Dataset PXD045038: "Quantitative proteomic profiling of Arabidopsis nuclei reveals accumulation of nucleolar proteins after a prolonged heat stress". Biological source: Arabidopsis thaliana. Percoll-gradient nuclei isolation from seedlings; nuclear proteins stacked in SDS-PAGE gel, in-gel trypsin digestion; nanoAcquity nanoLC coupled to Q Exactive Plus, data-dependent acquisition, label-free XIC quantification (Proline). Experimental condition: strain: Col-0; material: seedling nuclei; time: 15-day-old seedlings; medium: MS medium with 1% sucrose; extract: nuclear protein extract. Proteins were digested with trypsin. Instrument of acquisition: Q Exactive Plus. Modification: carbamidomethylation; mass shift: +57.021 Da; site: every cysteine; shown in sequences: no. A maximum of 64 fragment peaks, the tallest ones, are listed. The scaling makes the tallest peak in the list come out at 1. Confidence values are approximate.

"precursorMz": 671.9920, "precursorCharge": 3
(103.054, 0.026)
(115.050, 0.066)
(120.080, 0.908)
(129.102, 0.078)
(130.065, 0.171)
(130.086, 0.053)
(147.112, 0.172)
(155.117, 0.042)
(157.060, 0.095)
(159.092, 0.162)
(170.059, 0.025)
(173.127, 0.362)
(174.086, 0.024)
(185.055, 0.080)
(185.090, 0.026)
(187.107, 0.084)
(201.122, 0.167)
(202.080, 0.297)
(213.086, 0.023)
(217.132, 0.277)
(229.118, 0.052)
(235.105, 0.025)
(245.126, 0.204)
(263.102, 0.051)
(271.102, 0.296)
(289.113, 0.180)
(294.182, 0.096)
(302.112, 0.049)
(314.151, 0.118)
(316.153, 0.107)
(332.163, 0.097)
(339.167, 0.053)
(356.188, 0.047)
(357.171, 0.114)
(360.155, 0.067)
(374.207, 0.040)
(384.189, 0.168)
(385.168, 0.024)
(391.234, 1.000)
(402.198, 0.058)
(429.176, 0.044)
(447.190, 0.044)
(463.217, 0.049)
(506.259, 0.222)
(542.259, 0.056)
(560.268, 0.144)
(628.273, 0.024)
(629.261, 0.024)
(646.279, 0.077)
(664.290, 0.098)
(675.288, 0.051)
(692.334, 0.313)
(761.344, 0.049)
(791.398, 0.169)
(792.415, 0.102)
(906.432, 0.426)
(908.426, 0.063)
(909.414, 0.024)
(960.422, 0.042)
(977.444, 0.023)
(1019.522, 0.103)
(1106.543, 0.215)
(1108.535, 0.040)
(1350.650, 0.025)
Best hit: SNSIFDPFSLDVWDPFK
Assignment confidence: 0.99
PTMs: none; Molecular formula: C96H132N20O28; Theoretical neutral mass: 2012.9520 Da; Bond coverage: 14 of 16; From protein: 17.8 kDa class I heat shock protein (HSP17.8, Q9LNW0); Neutral mass: 2012.954 Da
Fragment matches: 147.112 [y1], 294.182 [y2], 391.234 [y3], 506.259 [y4], 692.334 [y5], 791.398 [y6], 906.432 [y7], 1019.522 [y8], 1106.543 [y9], 1350.650 [y11], 202.080 [b2], 289.113 [b3], 402.198 [b4], 664.290 [b6], 761.344 [b7], 908.426 [b8], 1108.535 [b10], 129.102 [y1-18], 130.086 [y1-17], 374.207 [y3-17], 185.055 [b2-17], 271.102 [b3-18], 384.189 [b4-18], 385.168 [b4-17], 646.279 [b6-18], 977.444 [b9-18], 174.086 [a2], 173.127 [int. SI-28], 185.090 [int. DP-28], 201.122 [int. SI], 213.086 [int. DP], 217.132 [int. PF-28], 229.118 [int. LD], 235.105 [int. FS], 245.126 [int. PF], 263.102 [int. FD], 302.112 [int. WD], 360.155 [int. FDP], 463.217 [int. SIFD], 560.268 [int. PFSLD], 120.080 [F immonium], 159.092 [W immonium]